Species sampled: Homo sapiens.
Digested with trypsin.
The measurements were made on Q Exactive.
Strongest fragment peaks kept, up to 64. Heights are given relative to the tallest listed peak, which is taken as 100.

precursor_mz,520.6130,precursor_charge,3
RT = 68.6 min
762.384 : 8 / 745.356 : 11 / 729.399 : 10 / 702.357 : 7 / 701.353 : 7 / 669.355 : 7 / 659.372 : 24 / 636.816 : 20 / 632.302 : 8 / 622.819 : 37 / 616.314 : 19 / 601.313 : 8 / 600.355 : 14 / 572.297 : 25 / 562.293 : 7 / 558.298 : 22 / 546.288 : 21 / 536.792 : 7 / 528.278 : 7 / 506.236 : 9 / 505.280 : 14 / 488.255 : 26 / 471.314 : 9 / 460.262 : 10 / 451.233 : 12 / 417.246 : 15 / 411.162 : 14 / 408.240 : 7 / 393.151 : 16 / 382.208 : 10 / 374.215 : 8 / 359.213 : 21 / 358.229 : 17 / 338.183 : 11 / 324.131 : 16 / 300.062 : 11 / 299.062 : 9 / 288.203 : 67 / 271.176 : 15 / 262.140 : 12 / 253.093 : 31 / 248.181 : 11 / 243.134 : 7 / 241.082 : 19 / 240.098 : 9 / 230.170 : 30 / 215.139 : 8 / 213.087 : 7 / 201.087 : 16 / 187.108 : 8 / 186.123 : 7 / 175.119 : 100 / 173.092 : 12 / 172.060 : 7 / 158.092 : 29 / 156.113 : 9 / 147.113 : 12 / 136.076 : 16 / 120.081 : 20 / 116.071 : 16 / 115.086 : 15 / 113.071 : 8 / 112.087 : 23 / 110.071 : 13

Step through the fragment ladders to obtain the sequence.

Charge 3+ and m/z 520.6130 put the neutral mass of the precursor at 1558.817 Da.

The y ions, taken from the C-terminus, build up from water plus a proton (19.018):
y1 175.119: +156.101 = R
y2 288.203: +113.084 = L/I
y3 417.246: +129.043 = E
y4 546.288: +129.042 = E
y5 659.372: +113.084 = L/I
Last y -> MH+ (whole peptide): 900.45 = residues not identified by this step

b series, N-terminal end first, starting from the mass of a proton (1.007):
b1 359.213: +358.206 = E with the terminal +229.16
b2 488.255: +129.042 = E
b3 616.314: +128.059 = Q
b4 745.356: +129.042 = E

b 745.356 plus y 659.372 differs from the neutral mass plus two protons by 156.10 = R

The spectrum is assigned to [TMT6plex]-EEQERLEELR, calculated mass 1558.815 Da. The masses do not tell L from I, so that choice is not read from the ladders.

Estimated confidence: 0.99
Annotation:
- 112.087: Imm-R-NH3
- 158.092: y1-NH3
- 175.119: y1
- 215.139: LE-CO internal
- 230.170: cleaved tag
- 243.134: LE internal
- 271.176: y2-NH3
- 288.203: y2
- 359.213: b1
- 408.240: y6++
- 417.246: y3
- 451.233: b5++
- 460.262: a2
- 488.255: b2
- 528.278: y4-H2O
- 536.792: y8++
- 546.288: y4
- 572.297: b7++
- 601.313: y9++
- 616.314: b3
- 636.816: b8++
- 659.372: y5
- 745.356: b4
Likely interfering peptide: [TMT6plex]-QLEEAEEEAQR, charge 3, m/z 520.93; its peaks: y3 374.215, b2 471.314, b3 600.355, y5 632.302, b4 729.399